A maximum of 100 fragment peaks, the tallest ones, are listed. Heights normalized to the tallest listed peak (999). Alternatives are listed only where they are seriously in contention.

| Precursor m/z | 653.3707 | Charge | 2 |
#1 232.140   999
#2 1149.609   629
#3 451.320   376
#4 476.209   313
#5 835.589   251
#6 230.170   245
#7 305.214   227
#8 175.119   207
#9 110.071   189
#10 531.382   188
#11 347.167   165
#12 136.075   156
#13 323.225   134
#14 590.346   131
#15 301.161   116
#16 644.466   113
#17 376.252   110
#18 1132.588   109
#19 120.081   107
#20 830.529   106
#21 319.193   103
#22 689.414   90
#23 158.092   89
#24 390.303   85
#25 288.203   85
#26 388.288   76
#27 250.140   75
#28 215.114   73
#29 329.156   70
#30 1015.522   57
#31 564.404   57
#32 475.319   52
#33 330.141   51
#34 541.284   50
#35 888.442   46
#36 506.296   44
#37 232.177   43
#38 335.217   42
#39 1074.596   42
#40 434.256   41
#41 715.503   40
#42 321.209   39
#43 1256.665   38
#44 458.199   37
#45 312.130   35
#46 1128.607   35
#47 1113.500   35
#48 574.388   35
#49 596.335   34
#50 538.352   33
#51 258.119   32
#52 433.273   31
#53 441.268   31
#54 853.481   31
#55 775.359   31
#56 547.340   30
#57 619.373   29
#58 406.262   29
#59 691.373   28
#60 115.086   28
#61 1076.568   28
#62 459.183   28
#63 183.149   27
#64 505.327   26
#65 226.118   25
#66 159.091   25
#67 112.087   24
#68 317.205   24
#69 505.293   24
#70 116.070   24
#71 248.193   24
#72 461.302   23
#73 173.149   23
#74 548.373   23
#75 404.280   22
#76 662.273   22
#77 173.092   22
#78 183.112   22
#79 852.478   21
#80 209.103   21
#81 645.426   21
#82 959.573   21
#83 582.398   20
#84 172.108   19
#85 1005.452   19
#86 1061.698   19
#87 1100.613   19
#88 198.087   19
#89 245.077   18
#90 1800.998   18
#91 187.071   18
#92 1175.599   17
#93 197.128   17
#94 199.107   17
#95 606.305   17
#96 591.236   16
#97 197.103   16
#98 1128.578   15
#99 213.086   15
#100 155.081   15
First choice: (tmtpro)-LLLADEN(deam)GR
Chance of being right: 0.99
Other contenders: none close
Modifications: a TMTpro tag on the N-terminus and deamidation on N7
Cleavages seen: 8 of 8
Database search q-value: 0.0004
Order taken from the database: none
Labelled peaks:
  175.119 y1
  232.140 y2
  347.167 y3
  476.209 y4
  591.236 y5
  662.273 y6
  775.359 y7
  888.442 y8
  531.382 b2
  644.466 b3
  715.503 b4
  830.529 b5
  959.573 b6
  1074.596 b7
  158.092 y1-NH3
  215.114 y2-NH3
  329.156 y3-H2O
  330.141 y3-NH3
  458.199 y4-H2O
  459.183 y4-NH3
  390.303 a1
  112.087 imm R-NH3
  305.214 tag ion

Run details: The material is from Mus musculus. Recorded for this sample: material: chondrocytes; extract: total protein (unenriched); fraction: 03. Proteins were proteolysed with trypsin. The mass spectrometer was Orbitrap Fusion Lumos.